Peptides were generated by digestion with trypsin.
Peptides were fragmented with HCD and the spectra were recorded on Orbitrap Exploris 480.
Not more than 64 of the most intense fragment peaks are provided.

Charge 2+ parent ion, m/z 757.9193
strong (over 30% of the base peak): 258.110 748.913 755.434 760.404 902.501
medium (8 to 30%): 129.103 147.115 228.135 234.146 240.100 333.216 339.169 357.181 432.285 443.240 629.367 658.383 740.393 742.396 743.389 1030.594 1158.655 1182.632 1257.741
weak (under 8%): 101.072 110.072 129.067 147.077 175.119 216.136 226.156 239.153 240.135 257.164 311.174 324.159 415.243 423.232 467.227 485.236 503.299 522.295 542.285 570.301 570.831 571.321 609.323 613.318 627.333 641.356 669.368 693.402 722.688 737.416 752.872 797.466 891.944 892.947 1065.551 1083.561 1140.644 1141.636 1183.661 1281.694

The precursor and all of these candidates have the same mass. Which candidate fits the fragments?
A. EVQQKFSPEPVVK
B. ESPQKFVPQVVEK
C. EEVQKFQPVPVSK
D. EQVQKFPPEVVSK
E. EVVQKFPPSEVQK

Candidate D, EQVQKFPPEVVSK. Tally of matched b and y ions: 9 for A, 2 for B, 7 for C, 21 for D and 2 for E.

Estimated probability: 99%
Ion assignments: Q immonium 101.072, y1-H2O 129.103, y1 147.115, y2-H2O 216.136, int(QV) 228.135, y2 234.146, b2-H2O 240.100, int(QK) 257.164, b2 258.110, int(PPE) 324.159, y3 333.216, b3-H2O 339.169, b3 357.181, y4 432.285, y8-NH3^2+ 443.240, b4-H2O 467.227, b4 485.236, int(VQKF) 503.299, int(PPEVV) 522.295, b9^2+ 542.285, y10-H2O^2+ 570.831, y10-NH3^2+ 571.321, y11^2+ 629.367, b11^2+ 641.356, y6 658.383, y12^2+ 693.402, y7-H2O 737.416, b6-H2O 742.396, b6-NH3 743.389, p-H2O^2+ 748.913, y7 755.434, b6 760.404, y8 902.501, y9 1030.594, b9-H2O 1065.551, b9 1083.561, y10-H2O 1140.644, y10-NH3 1141.636, y10 1158.655, b10 1182.632, y11 1257.741, b11 1281.694